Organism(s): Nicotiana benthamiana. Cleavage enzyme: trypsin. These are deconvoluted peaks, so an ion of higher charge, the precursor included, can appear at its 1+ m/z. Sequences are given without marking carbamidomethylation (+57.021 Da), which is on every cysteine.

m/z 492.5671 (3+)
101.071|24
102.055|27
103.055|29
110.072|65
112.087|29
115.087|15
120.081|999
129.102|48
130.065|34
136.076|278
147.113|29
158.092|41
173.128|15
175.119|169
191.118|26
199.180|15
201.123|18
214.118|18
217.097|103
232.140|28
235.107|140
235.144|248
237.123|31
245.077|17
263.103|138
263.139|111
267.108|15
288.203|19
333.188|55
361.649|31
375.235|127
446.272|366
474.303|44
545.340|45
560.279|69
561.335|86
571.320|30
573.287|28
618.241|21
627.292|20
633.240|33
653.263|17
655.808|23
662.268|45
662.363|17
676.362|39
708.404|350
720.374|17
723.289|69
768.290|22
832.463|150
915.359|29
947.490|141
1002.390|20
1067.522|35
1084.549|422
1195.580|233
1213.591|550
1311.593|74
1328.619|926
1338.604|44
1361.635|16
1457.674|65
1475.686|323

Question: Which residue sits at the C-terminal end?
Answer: R, arginine.

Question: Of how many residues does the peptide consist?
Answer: A total of 12 residues.

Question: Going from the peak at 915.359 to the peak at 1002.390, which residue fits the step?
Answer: Observed 87.031, residue mass 87.032, matched to serine (S).

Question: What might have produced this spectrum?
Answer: FDEHDRDSVSLR - 0.99

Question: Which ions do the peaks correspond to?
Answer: {"175.12": "y(1)", "288.20": "y(2)", "375.24": "y(3)", "474.30": "y(4)", "561.34": "y(5)", "676.36": "y(6)", "832.46": "y(7)", "947.49": "y(8)", "1084.55": "y(9)", "1213.59": "y(10)", "1328.62": "y(11)", "263.10": "b(2)", "915.36": "b(7)", "1002.39": "b(8)", "158.09": "y(1)-NH3", "1067.52": "y(9)-NH3", "1195.58": "y(10)-H2O", "1311.59": "y(11)-NH3", "655.81": "y(11)-H2O^2+", "235.11": "a(2)", "1475.69": "precursor", "173.13": "internal-SL-CO", "201.12": "internal-SL", "245.08": "internal-DE", "267.11": "internal-EH", "102.06": "Imm-E", "110.07": "Imm-H", "112.09": "Imm-R-NH3", "120.08": "Imm-F"}